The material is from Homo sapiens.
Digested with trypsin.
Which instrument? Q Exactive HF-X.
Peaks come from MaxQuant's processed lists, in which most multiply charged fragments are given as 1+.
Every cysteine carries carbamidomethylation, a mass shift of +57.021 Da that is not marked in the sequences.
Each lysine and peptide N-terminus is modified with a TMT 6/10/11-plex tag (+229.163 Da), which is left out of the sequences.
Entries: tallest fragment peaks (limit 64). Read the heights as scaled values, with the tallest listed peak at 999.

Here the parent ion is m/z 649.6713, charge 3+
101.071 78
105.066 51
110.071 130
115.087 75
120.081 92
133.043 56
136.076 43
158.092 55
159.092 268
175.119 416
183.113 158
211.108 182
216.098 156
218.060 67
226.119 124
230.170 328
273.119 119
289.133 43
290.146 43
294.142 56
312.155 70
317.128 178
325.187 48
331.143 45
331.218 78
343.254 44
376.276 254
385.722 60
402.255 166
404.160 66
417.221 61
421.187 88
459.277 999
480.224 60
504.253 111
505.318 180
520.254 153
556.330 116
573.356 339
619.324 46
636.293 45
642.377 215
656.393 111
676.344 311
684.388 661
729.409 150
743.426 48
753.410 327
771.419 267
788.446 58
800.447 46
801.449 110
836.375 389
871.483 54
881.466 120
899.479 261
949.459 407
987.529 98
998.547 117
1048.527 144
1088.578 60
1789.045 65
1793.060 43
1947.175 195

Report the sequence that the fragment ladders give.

The 3+ precursor ion, m/z 649.6713, has neutral mass 1945.992 Da.

The y ladder begins at 19.018 (water plus a proton) and is read from the C-terminus:
y1 175.119: +156.101 = R
y2 290.146: +115.027 = D
y3 421.187: +131.041 = M
y4 520.254: +99.067 = V
y5 619.324: +99.070 = V
y6 676.344: +57.020 = G
y7 836.375: +160.031 = C(+57.02)
y8 949.459: +113.084 = L/I
y9 1048.527: +99.068 = V
Remainder from the last y ion to MH+: 898.47 = an open gap

b ions, from the N-terminus, starting at a proton (1.007):
b1 331.218: +330.211 = T with the terminal +229.16
b2 402.255: +71.037 = A
b3 459.277: +57.022 = G
b4 556.330: +97.053 = P
b5 684.388: +128.058 = Q
b6 771.419: +87.031 = S
b7 899.479: +128.060 = Q
b8 998.547: +99.068 = V

The spectrum matches TAGPQSQVLCGVVMDR, whose calculated mass is 1945.992 Da. The steps do not tell L from I, so the letters chosen there are not shown by the ladders.

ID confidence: 0.99
Assigned peaks: y1+ +R at 175.119, y2+ +D at 290.146, y3+ +M at 421.187, y4+ +V at 520.254, y5+ +V at 619.324, y6+ +G at 676.344, y7+ +C at 836.375, y8+ +L at 949.459, y9+ +V at 1048.527, b1+ +T at 331.218, b2+ +A at 402.255, b3+ +G at 459.277, b4+ +P at 556.330, b5+ +Q at 684.388, b6+ +S at 771.419, b7+ +Q at 899.479, b8+ +V at 998.547, y1-NH3+ at 158.092, y2-NH3+ at 273.119, y3-NH3+ at 404.160, b6-H2O+ at 753.410, b7-H2O+ at 881.466, a5+ at 656.393, a6+ at 743.426, a7+ at 871.483, internal QS at 216.098, internal CG at 218.060, internal PQ at 226.119, internal CGV at 317.128, internal LCG at 331.143, imm. Q at 101.071, imm. C(cam) at 133.043, intact tag at 230.170